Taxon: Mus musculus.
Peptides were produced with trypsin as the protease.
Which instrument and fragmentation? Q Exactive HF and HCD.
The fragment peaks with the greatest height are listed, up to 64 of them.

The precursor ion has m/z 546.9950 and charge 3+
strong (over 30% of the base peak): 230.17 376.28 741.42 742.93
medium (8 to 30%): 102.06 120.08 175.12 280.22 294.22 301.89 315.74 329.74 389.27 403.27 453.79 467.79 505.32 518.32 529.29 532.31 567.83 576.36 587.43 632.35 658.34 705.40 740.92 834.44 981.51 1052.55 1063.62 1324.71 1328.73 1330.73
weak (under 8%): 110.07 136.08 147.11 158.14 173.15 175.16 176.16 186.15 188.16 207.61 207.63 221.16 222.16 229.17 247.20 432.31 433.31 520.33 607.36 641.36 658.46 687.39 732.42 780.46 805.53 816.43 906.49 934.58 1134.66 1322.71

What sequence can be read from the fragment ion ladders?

For the precursor at m/z 546.9950 in charge state 3+, the neutral mass is 1637.963 Da.

y series, read from the C-terminus, beginning at water plus a proton (19.018):
y1 376.28: +357.26 = K(+229.16)
y2 505.32: +129.04 = E
y3 576.36: +71.04 = A
y4 705.40: +129.04 = E
y5 834.44: +129.04 = E
y6 981.51: +147.07 = F
y7 1052.55: +71.04 = A
From the last y ion to the whole peptide (MH+): 586.42 = K(+229.16) with the terminal +229.16

The b ions, taken from the N-terminus, build up from a proton (1.007):
b1 587.43: +586.42 = K(+229.16) with the terminal +229.16
b2 658.46: +71.03 = A
b3 805.53: +147.07 = F
b4 934.58: +129.05 = E
b5 1063.62: +129.04 = E
b6 1134.66: +71.04 = A
Between the last b ion and the whole peptide (MH+ - H2O): 486.30 = a gap (could be E + K(+229.16), in either order)

The peptide that matches is [+229.1629]-K[+229.1629]AFEEAEK[+229.1629], with a calculated mass of 1637.960 Da.

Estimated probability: 99%
Peaks accounted for:
376.28  y1
505.32  y2
576.36  y3
705.40  y4
834.44  y5
981.51  y6
1052.55  y7
587.43  b1
294.22  b1^2+
658.46  b2
329.74  b2^2+
805.53  b3
403.27  b3^2+
934.58  b4
467.79  b4^2+
1063.62  b5
532.31  b5^2+
1134.66  b6
567.83  b6^2+
632.35  b7^2+
687.39  y4-18
816.43  y5-18
102.06  imm(E)
120.08  imm(F)
230.17  cleaved tag